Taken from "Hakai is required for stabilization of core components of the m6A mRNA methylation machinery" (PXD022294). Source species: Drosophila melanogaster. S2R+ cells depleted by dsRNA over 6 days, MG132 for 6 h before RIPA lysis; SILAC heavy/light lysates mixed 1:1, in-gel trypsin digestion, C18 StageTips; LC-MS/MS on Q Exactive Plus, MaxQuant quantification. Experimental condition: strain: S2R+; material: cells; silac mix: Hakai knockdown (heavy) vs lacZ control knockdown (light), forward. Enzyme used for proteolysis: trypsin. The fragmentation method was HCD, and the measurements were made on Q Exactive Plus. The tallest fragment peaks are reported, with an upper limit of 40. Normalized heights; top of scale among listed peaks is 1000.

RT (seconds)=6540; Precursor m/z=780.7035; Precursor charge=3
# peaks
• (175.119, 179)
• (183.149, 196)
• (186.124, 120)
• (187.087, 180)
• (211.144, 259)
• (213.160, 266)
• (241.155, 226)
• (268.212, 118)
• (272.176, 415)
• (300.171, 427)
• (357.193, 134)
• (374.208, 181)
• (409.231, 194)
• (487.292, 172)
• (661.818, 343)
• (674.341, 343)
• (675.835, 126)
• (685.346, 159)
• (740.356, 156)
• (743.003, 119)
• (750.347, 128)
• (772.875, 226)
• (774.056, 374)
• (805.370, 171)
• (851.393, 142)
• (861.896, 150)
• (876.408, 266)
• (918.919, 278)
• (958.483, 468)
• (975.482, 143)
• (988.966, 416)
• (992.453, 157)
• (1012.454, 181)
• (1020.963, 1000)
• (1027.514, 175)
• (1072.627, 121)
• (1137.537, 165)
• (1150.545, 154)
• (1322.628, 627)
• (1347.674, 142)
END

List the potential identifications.
#1 LWGFNNEESIADITGHM(+15.99)PHR (0.99)

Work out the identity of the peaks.
175.119	y(1)
272.176	a(2)
300.171	b(2)
357.193	b(3)
409.231	y(3)
675.835	y(12)(2+)
740.356	y(13)(2+)
743.003	y(19)(3+)
750.347	y(6)
851.393	y(7)
861.896	y(15)(2+)
918.919	y(16)(2+)
988.966	y(18)-CH4SO(2+)
992.453	y(17)(2+)
1012.454	y(18)-NH3(2+)
1020.963	y(18)(2+)
1150.545	y(10)